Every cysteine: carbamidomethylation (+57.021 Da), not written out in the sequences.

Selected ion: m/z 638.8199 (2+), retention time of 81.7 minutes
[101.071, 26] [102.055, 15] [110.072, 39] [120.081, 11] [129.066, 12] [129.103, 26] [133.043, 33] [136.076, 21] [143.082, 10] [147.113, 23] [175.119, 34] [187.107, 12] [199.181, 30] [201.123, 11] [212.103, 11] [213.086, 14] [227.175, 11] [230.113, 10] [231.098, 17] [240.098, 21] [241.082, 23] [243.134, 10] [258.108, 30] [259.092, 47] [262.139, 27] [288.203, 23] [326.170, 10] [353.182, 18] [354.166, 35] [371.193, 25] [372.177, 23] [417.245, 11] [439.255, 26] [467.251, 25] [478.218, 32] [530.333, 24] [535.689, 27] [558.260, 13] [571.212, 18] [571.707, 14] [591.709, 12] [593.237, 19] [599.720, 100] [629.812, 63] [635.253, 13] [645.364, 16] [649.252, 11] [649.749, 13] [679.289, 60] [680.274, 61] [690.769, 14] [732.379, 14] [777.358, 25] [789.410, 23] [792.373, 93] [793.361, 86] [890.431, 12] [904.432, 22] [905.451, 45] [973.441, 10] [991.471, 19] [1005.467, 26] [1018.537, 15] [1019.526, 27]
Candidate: QELILSN(deam)SEDK
Confidence in the match: 0.40
Alternatives: Q(deam)ELILSNSEDK - 0.30; QELILSNSEDK via the M+1 peak - 0.25
From protein: Coatomer subunit alpha (COPA, P53621) | Protein's organism: Homo sapiens
Ions assigned for the leading candidate:
[101.071, 26] [a1] [102.055, 15] [immonium E] [110.072, 39] [none] [120.081, 11] [none] [129.066, 12] [none] [129.103, 26] [y1-H2O] [133.043, 33] [none] [136.076, 21] [none] [143.082, 10] [none] [147.113, 23] [y1] [175.119, 34] [none] [187.107, 12] [none] [199.181, 30] [none] [201.123, 11] [none] [212.103, 11] [none] [213.086, 14] [none] [227.175, 11] [none] [230.113, 10] [a2] [231.098, 17] [none] [240.098, 21] [b2-H2O] [241.082, 23] [b2-NH3] [243.134, 10] [none] [258.108, 30] [b2] [259.092, 47] [none] [262.139, 27] [y2] [288.203, 23] [none] [326.170, 10] [none] [353.182, 18] [b3-H2O] [354.166, 35] [b3-NH3] [371.193, 25] [b3] [372.177, 23] [none] [417.245, 11] [none] [439.255, 26] [none] [467.251, 25] [b4-NH3] [478.218, 32] [y4] [530.333, 24] [none] [535.689, 27] [none] [558.260, 13] [none] [571.212, 18] [none] [571.707, 14] [none] [591.709, 12] [none] [593.237, 19] [y5] [599.720, 100] [none] [629.812, 63] [prec-H2O 2+] [635.253, 13] [none] [645.364, 16] [none] [649.252, 11] [none] [649.749, 13] [none] [679.289, 60] [none] [680.274, 61] [y6] [690.769, 14] [none] [732.379, 14] [none] [777.358, 25] [none] [789.410, 23] [none] [792.373, 93] [none] [793.361, 86] [y7] [890.431, 12] [none] [904.432, 22] [none] [905.451, 45] [none] [973.441, 10] [none] [991.471, 19] [none] [1005.467, 26] [none] [1018.537, 15] [none] [1019.526, 27] [y9]

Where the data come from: The sample originates from Homo sapiens. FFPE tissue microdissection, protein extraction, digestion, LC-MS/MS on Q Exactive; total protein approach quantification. The peptides result from digestion with trypsin. Fragmentation mode: HCD.